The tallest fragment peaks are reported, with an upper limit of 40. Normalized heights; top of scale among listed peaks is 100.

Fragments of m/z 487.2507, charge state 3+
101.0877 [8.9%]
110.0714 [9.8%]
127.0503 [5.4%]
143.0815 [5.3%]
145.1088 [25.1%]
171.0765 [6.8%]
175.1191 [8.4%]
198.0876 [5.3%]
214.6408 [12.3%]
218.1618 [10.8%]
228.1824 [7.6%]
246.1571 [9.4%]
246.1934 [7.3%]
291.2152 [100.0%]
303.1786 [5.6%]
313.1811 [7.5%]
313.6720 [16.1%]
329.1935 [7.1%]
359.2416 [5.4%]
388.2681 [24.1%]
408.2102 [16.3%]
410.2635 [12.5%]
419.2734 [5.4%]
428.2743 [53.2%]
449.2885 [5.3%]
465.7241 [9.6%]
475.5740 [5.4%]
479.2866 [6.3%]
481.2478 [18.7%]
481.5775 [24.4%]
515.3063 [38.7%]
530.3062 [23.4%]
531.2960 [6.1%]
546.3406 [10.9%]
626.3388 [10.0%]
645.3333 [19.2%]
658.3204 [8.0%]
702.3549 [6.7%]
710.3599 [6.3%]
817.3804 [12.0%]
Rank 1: [iTRAQ4plex]-TIGNN[Deamidated]GDQSHK[iTRAQ4plex]
Conf.: secure, 99%
Modifications: an iTRAQ 4-plex tag on the N-terminus, deamidation on N5 and an iTRAQ 4-plex tag on K11
Chemical formula: C54[13C]6H98N18[15N]2O22
Calculated monoisotopic mass: 1458.7307 Da
Error: -0.3 ppm
Share of listed intensity explained: 79%
Bonds covered: 9 of 10
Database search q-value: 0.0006
Source protein: Dehydrogenase/reductase SDR family member 7 (DHRS7, Q9Y394)
Residues: 253-263
Taxon: Homo sapiens
Residues whose order the peaks leave open: G3-N4
Ion assignments:
  110.0714 immonium H
  145.1088 whole tag
  214.6408 y2(2+)
  218.1618 a1
  246.1571 b1
  291.2152 y1
  313.1811 y4-18(2+)
  313.6720 y4-17(2+)
  359.2416 b2
  388.2681 a3
  408.2102 y6(2+)
  410.2635 y2-18
  428.2743 y2
  465.7241 y7(2+)
  481.2478 p-18(3+)
  481.5775 p-17(3+)
  515.3063 y3
  530.3062 b4
  626.3388 y4-17
  645.3333 b5
  702.3549 b6
  817.3804 b7

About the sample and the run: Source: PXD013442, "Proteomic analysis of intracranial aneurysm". The sample was prepared from Homo sapiens. Sample conditions: material: brain vessel tissue; groups in itraq mix: control and three intracranial aneurysm subgroups (pooled). The peptides come from proteins digested with trypsin. Acquisition details: instrument LTQ Orbitrap, fragmentation HCD.